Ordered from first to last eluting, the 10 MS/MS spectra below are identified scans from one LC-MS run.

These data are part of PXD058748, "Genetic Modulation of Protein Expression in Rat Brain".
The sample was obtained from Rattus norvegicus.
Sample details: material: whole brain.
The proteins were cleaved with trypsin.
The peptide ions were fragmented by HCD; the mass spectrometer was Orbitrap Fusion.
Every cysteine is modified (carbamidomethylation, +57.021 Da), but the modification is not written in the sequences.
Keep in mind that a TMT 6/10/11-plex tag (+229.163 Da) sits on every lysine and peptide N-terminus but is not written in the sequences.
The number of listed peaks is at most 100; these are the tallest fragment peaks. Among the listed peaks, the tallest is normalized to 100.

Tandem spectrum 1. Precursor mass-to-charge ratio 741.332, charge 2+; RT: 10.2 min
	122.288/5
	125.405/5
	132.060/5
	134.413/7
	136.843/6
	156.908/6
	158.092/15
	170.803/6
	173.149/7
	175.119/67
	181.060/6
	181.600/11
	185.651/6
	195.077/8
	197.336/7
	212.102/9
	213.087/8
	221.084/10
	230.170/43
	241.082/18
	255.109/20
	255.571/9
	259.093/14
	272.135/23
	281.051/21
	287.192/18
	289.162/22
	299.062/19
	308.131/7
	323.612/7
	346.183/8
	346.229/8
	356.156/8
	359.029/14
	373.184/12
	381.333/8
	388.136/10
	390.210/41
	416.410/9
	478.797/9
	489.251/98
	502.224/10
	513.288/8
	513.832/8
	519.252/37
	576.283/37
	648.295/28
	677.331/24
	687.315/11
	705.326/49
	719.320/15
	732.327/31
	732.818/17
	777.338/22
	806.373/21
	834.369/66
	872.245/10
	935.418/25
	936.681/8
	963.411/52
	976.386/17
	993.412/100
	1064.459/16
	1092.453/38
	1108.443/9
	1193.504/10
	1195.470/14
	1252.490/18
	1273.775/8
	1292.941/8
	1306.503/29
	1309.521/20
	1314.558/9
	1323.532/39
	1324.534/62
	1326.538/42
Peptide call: GSDSEEEETNR (confidence 99%)
Residues whose order the peaks leave open: none
Fragment assignments:
y8	993.41
b3	489.25
y1	175.12
b6	834.37
b7	963.41
b5	705.33
tag ion	230.17
y3	390.21
b8	1092.45
y4	519.25
b4	576.28
precursor-H2O^2	732.33
y5	648.30
a7	935.42
a5	677.33
y2-NH3	272.14
y2	289.16
y6	777.34
a6	806.37
internal EE-H2O	241.08
b1	287.19
y8-NH3	976.39
precursor-NH3^2	732.82
a8	1064.46
y1-NH3	158.09
internal EE	259.09
y10	1195.47
y3-NH3	373.18
b5-H2O	687.32
y4-NH3	502.22
internal EEE	388.14
b9	1193.50
y9	1108.44
a2	346.23

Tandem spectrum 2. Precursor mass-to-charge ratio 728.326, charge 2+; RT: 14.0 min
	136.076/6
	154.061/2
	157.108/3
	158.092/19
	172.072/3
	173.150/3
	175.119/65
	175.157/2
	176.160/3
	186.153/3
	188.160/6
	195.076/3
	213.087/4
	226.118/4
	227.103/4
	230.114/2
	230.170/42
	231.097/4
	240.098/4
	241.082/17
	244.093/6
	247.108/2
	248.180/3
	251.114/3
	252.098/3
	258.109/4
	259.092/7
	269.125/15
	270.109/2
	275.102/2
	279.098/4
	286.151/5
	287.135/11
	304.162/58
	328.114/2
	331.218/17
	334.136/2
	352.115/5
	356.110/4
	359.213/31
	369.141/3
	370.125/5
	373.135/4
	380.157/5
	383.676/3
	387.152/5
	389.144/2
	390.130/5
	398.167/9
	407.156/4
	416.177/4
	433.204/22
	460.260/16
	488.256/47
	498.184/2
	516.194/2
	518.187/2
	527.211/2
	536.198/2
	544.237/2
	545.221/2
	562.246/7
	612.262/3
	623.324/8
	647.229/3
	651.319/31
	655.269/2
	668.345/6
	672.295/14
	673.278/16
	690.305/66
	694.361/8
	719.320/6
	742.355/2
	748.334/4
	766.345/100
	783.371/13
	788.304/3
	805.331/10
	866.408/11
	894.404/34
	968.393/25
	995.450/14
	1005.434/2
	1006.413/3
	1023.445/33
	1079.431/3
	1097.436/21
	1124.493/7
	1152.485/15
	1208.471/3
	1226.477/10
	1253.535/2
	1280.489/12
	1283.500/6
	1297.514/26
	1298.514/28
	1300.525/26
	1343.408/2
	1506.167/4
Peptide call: EEYDQEEER (confidence 99%)
Residues whose order the peaks leave open: none
Fragment assignments:
b4	766.35
y5	690.31
y1	175.12
y2	304.16
b2	488.26
tag ion	230.17
b5	894.40
b6	1023.45
b3	651.32
b1	359.21
y7	968.39
y3	433.20
y8	1097.44
y1-NH3	158.09
a1	331.22
internal EE-H2O	241.08
y5-NH3	673.28
a2	460.26
b7	1152.49
y5-H2O	672.30
a6	995.45
y2-NH3	287.14
a5	866.41
y6	805.33
a3	623.32
y4	562.25
a7	1124.49
internal EE	259.09
imm Y	136.08
internal DQ	244.09
precursor-H2O^2	719.32
internal QEE	387.15
y2-H2O	286.15
internal QE-H2O	240.10
y3-NH3	416.18
internal DQE	373.14
internal YD	279.10
internal YDQ	407.16
internal QE	258.11
internal EE-CO	231.10
b4-H2O	748.33
y8-H2O	1079.43
y1-H2O	157.11
b6-NH3	1006.41
y6-NH3	788.30
internal QEE-H2O	369.14
y4-H2O	544.24
internal QEEE	516.19
internal EYDQ	536.20
internal QE-CO	230.11
y4-NH3	545.22
b6-H2O	1005.43

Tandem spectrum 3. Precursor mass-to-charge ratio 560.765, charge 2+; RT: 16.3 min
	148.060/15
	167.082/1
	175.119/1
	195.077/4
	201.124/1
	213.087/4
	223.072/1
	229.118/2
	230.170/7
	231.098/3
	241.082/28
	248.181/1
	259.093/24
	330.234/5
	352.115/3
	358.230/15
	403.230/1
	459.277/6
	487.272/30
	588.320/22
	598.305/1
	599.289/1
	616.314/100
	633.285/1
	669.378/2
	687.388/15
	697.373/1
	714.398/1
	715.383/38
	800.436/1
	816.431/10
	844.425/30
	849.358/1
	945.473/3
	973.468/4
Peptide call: QEEVEEE (confidence 99%)
Residues whose order the peaks leave open: none
Fragment assignments:
b3	616.31
b4	715.38
b2	487.27
b5	844.43
y2-H2O	259.09
a3	588.32
a4	687.39
y1	148.06
b1	358.23
a5	816.43
tag ion	230.17
a2	459.28
a1	330.23
b6	973.47
a6	945.47
internal EV	229.12
b4-H2O	697.37
internal EV-CO	201.12
b3-H2O	598.31
b3-NH3	599.29

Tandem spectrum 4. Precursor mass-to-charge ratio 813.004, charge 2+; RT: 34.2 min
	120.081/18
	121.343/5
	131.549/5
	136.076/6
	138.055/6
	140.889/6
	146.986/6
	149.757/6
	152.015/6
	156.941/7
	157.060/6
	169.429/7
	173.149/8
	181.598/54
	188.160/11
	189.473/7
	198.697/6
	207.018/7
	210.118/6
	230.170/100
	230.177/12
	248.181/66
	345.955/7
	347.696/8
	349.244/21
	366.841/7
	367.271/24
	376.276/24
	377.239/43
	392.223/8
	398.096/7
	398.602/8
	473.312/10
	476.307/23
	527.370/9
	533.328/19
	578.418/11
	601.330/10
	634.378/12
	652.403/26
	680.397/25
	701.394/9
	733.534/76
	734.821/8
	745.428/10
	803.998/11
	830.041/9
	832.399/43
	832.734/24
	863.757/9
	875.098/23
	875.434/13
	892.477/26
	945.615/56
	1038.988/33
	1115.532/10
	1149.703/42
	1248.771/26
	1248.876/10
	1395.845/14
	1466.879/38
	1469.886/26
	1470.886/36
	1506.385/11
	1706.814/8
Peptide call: FVGFPDKK (confidence 98%)
Residues whose order the peaks leave open: P5-D6
Fragment assignments:
tag ion	230.17
y2	733.53
y4	945.62
b1	377.24
y6	1149.70
y7	1248.77
b6	892.48
a4	652.40
b4	680.40
y1	376.28
b2	476.31
a1	349.24
b3	533.33
imm F	120.08
precursor-H2O^2	804.00
y4^2	473.31

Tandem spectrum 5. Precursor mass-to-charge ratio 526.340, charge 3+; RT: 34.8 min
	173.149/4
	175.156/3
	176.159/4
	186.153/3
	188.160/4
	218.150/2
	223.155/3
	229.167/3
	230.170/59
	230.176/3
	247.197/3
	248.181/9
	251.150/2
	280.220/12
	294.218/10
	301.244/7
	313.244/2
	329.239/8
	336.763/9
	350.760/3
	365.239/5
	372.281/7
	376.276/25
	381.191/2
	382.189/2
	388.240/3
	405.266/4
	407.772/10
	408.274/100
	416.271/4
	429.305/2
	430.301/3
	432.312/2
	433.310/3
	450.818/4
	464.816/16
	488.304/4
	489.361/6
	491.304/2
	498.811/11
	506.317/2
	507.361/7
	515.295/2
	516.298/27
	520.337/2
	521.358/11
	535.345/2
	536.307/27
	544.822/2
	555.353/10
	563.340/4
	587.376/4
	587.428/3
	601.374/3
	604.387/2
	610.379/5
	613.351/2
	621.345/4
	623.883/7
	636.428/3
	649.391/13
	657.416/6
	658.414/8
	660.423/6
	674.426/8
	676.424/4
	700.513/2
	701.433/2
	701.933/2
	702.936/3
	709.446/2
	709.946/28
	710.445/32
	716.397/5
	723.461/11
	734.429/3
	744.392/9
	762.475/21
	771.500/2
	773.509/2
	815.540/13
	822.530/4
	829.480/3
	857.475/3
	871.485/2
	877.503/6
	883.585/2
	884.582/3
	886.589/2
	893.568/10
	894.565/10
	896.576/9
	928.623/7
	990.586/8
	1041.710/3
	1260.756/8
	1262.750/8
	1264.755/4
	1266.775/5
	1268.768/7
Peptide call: KLDLLCK (confidence 99%)
Residues whose order the peaks leave open: none
Fragment assignments:
b3^2	408.27
tag ion	230.17
y2	536.31
y1	376.28
y4	762.48
b4^2	464.82
y3	649.39
b3	815.54
b5^2	521.36
b1^2	294.22
y6	990.59
b4	928.62
y5	877.50
b1	587.43
b2^2	350.76
b6^2	601.37
b5	1041.71
precursor-H2O^3	520.34
b2	700.51

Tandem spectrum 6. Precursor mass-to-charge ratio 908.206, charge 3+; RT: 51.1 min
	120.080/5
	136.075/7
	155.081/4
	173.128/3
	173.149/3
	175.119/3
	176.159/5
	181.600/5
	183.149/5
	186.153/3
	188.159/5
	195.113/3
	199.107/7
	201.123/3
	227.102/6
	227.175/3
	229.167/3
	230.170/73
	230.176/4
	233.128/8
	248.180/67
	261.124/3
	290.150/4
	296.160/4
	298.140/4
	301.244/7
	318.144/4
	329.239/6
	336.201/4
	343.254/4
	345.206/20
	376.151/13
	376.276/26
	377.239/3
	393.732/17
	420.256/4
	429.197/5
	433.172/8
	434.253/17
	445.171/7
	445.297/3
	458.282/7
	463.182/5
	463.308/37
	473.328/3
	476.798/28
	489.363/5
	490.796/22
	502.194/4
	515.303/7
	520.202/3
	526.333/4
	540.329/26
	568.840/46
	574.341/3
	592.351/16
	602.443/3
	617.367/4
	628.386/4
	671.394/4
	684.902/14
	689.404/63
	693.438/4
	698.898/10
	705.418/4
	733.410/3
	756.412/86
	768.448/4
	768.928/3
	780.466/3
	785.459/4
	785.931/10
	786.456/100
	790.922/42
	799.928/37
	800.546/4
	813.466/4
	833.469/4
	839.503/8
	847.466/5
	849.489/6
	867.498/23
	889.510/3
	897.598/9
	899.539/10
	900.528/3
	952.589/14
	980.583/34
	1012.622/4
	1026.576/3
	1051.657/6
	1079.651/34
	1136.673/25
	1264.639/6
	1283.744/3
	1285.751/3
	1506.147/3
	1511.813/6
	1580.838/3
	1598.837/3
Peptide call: VEGLGAGVGGAGRPFGLTPPTILK (confidence 90%)
Residues whose order the peaks leave open: G5-G7, V8-G10, A11-T18, P20-T21
Fragment assignments:
tag ion	230.17
y1	376.28
y6	897.60
b2	458.28
b3	515.30
a1	301.24
b1	329.24
y2	489.36
imm F	120.08
b4	628.39
y5	800.55
b7	813.47
y3	602.44
b15-H2O^2	768.93
b10	1026.58

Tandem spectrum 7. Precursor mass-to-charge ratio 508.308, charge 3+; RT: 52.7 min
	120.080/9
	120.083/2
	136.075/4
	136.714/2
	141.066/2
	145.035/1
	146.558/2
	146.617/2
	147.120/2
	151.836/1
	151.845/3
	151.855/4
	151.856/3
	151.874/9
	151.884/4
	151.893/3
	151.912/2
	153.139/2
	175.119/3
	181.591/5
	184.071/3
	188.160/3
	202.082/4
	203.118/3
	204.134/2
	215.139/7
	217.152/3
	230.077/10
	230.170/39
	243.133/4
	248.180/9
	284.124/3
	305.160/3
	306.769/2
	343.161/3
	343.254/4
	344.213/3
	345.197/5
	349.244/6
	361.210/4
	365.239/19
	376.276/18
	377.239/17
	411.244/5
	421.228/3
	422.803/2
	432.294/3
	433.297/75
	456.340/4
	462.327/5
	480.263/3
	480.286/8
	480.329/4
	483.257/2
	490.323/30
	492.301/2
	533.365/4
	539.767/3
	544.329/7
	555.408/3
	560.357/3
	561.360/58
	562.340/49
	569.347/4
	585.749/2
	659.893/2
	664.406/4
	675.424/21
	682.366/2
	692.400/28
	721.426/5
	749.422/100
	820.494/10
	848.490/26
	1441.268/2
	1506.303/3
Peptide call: FLAMGVLEGK (confidence 99%)
Residues whose order the peaks leave open: none
Fragment assignments:
b5	749.42
y2	433.30
b3	561.36
y3	562.34
tag ion	230.17
b2	490.32
b4	692.40
b6	848.49
y4	675.42
y1	376.28
b1	377.24
a6	820.49
imm F	120.08
y3-H2O	544.33
internal LE-CO	215.14
a1	349.24
a2	462.33
a5	721.43
a3	533.37
internal LE	243.13
a4	664.41
y2^2	217.15

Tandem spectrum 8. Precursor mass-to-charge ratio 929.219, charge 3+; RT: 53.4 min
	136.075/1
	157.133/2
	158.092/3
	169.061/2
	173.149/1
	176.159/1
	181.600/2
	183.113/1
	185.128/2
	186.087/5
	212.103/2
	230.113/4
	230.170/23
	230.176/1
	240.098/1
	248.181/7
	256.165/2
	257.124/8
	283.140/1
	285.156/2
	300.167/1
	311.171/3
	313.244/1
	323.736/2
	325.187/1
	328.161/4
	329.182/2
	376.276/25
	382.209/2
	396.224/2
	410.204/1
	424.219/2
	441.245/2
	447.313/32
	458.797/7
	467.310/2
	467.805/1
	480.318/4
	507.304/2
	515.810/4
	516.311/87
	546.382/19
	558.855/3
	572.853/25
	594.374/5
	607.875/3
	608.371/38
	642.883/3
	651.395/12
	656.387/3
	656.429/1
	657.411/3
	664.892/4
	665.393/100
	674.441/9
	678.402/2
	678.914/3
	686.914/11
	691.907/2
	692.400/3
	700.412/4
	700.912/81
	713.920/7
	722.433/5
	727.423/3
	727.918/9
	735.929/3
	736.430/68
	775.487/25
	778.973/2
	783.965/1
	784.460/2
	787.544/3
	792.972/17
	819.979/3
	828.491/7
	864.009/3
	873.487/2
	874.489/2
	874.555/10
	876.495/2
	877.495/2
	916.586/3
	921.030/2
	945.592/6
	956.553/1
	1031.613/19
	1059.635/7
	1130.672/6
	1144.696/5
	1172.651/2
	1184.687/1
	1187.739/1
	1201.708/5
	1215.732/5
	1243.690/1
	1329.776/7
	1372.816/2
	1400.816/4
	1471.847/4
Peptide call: SKLEDIANAALAANAVTQVAK (confidence 99%)
Residues whose order the peaks leave open: S1-L3
Fragment assignments:
b8^2	665.39
b5^2	516.31
b9^2	700.91
b10^2	736.43
b7^2	608.37
y2	447.31
y5	775.49
b6^2	572.85
y1	376.28
tag ion	230.17
b5	1031.61
y3	546.38
b11^2	792.97
y6	874.56
b10-NH3^2	727.92
y4	674.44
internal ANA	257.12
b4^2	458.80
b12^2	828.49
b8	1329.78
y8	1059.64
y7	945.59
y9	1130.67
internal AN	186.09
b6	1144.70
b7	1215.73
y10	1201.71
b10	1471.85
internal ANAA	328.16
internal TQ	230.11
b9	1400.82
b10-H2O^2	727.42
internal VTQ-H2O	311.17
b8-H2O^2	656.39
y4-NH3	657.41
b4	916.59
b9-NH3^2	692.40
b13^2	864.01
b3	787.54
b12-NH3^2	819.98
internal AN-CO	158.09
b11-NH3^2	784.46
internal IA	185.13
b9-H2O^2	691.91
internal VTQ	329.18
internal NAV	285.16
a9	1372.82
internal AAL	256.17
internal IA-CO	157.13
b14^2	921.03
internal TQ-H2O	212.10
b5-H2O^2	507.30
b15^2	956.55
y10-NH3	1184.69
y4-H2O	656.43
b11-H2O^2	783.97
a7	1187.74

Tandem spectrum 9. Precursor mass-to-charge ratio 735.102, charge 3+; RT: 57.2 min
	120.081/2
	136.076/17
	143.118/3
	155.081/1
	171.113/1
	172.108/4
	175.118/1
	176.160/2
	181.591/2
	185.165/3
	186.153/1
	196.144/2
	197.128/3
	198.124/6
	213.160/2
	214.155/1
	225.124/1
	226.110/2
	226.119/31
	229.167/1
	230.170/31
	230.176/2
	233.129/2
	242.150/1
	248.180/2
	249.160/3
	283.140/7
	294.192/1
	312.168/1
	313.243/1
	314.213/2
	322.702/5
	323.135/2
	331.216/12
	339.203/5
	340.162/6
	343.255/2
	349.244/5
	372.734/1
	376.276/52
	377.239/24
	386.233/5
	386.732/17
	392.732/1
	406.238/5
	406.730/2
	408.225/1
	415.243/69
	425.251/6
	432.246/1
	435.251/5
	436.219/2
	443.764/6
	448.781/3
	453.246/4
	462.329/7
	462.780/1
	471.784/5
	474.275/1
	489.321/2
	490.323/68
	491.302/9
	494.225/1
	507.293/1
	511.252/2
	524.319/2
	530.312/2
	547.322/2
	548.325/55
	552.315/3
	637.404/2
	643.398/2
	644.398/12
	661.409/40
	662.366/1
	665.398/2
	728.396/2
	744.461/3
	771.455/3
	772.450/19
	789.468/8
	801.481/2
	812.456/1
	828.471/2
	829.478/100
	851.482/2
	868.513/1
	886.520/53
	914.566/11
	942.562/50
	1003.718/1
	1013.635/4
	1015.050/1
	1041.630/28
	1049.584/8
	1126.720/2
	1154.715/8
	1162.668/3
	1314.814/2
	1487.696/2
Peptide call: FLPGQGLVLYPQIGDK (confidence 99%)
Residues whose order the peaks leave open: P3-G4
Fragment assignments:
b6	829.48
b2	490.32
y3	548.33
y6	886.52
y1	376.28
b7	942.56
y4	661.41
internal PQ	226.12
tag ion	230.17
b8	1041.63
b1	377.24
b5	772.45
imm Y	136.08
b4	644.40
a7	914.57
y2	491.30
b9	1154.72
y7	1049.58
y5	789.47
a2	462.33
internal PGQ	283.14
internal PGQG	340.16
internal PQ-CO	198.12
y6^2	443.76
y6-NH3^2	435.25
a1	349.24
y5-H2O^2	386.23
internal PQI	339.20
a8	1013.64
internal PGQGL	453.25
a5	744.46
internal LV-CO	185.17
internal GL-CO	143.12
internal PGQGLV	552.32
y5-H2O	771.46
y8	1162.67
a9	1126.72
internal PQIGD	511.25
y3-H2O	530.31
imm F	120.08
a6	801.48
y4-H2O	643.40
internal LV	213.16
y2-NH3	474.28
internal GL	171.11
b6-NH3	812.46
internal PG	155.08
y6-H2O	868.51
internal QI-CO	214.16
internal QI	242.15

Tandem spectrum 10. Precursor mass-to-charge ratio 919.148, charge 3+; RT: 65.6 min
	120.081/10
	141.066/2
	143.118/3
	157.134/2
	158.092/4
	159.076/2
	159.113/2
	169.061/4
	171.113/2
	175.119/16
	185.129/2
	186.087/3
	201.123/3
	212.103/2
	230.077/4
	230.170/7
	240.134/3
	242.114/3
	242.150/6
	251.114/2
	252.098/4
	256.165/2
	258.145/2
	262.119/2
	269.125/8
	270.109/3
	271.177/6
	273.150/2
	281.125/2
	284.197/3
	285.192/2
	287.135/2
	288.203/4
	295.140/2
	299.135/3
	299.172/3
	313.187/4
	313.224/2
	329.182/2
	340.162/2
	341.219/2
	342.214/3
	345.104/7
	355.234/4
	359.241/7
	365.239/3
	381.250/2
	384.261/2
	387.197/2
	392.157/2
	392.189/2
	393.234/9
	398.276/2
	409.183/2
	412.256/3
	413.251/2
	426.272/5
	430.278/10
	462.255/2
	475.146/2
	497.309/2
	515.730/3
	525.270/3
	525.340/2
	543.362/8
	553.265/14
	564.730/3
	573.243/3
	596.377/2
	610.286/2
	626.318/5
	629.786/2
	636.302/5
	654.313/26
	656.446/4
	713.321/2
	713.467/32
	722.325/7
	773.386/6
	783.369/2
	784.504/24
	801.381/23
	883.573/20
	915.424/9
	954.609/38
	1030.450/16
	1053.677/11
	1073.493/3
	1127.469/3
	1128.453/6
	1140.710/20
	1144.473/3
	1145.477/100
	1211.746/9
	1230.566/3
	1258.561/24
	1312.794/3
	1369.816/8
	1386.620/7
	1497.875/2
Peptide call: YCTFNDDIQGTASVAVAGLLAALR (confidence 99%)
Residues whose order the peaks leave open: none
Fragment assignments:
b7	1145.48
y10	954.61
y7	713.47
b3	654.31
b8	1258.56
y8	784.50
b4	801.38
y12	1140.71
y9	883.57
y1	175.12
b6	1030.45
b2	553.27
y11	1053.68
imm F	120.08
y4	430.28
b5	915.42
y13	1211.75
b1	393.23
y15	1369.82
internal QGT-H2O	269.13
y5	543.36
tag ion	230.17
b9	1386.62
y3	359.24
internal NDD	345.10
y2-NH3	271.18
b7-NH3	1128.45
internal IQ	242.15
a4	773.39
b3-H2O	636.30
a3	626.32
internal ND	230.08
y6	656.45
internal AGLL	355.23
y1-NH3	158.09
y2	288.20
internal QG	186.09
internal VA-CO	143.12
a2	525.27
a8	1230.57
y14	1312.79
y3-NH3	342.21
a1	365.24
internal ASV-H2O	240.13
b7-H2O	1127.47
internal GLL	284.20
internal IQG	299.17
internal QGT	287.14
internal LA	185.13
internal LA-CO	157.13
y4-NH3	413.25
internal ASV	258.15
internal GT-H2O	141.07
internal VA	171.11
y16	1497.88
internal GT	159.08
internal LAA	256.17
internal FN	262.12
b4-H2O	783.37
internal VAVA	341.22
internal ASVA	329.18